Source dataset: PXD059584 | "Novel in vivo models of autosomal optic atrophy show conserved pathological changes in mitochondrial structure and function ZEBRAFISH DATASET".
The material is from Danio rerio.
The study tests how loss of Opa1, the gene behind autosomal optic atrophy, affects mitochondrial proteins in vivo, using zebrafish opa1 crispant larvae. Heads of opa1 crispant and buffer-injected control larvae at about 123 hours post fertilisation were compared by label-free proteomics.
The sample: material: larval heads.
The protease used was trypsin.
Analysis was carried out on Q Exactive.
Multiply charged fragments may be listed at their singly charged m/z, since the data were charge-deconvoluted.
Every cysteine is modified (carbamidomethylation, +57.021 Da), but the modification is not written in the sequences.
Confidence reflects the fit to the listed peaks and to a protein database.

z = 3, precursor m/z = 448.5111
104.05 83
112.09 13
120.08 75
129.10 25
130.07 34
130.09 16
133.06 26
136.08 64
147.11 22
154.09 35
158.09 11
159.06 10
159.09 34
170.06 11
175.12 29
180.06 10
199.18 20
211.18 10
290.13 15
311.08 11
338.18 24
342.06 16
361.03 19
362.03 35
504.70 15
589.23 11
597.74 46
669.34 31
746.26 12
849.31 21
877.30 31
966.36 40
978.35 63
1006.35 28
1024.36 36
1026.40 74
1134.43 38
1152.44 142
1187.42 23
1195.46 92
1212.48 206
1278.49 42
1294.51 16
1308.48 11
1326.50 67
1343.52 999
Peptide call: MWYFGPGEYR and a calcium ion in place of two protons (+37.947 Da), position not fixed by the fragments
Match confidence: long shot, 30%
Could also be: none close
Ion assignments:
104.05 83 imm(M)
112.09 13 imm(R-17)
120.08 75 imm(F)
129.10 25 ?
130.07 34 ?
130.09 16 ?
133.06 26 ?
136.08 64 imm(Y)
147.11 22 ?
154.09 35 ?
158.09 11 y1-17
159.06 10 ?
159.09 34 imm(W)
170.06 11 ?
175.12 29 y1
180.06 10 ?
199.18 20 ?
211.18 10 ?
290.13 15 a2
311.08 11 ?
338.18 24 y2
342.06 16 ?
361.03 19 ?
362.03 35 ?
504.70 15 y8-18^2
589.23 11 ?
597.74 46 y9-18^2
669.34 31 ?
746.26 12 ?
849.31 21 ?
877.30 31 ?
966.36 40 ?
978.35 63 a8
1006.35 28 b8
1024.36 36 ?
1026.40 74 y8
1134.43 38 ?
1152.44 142 ?
1187.42 23 ?
1195.46 92 y9-17
1212.48 206 y9
1278.49 42 ?
1294.51 16 ?
1308.48 11 ?
1326.50 67 ?
1343.52 999 precursor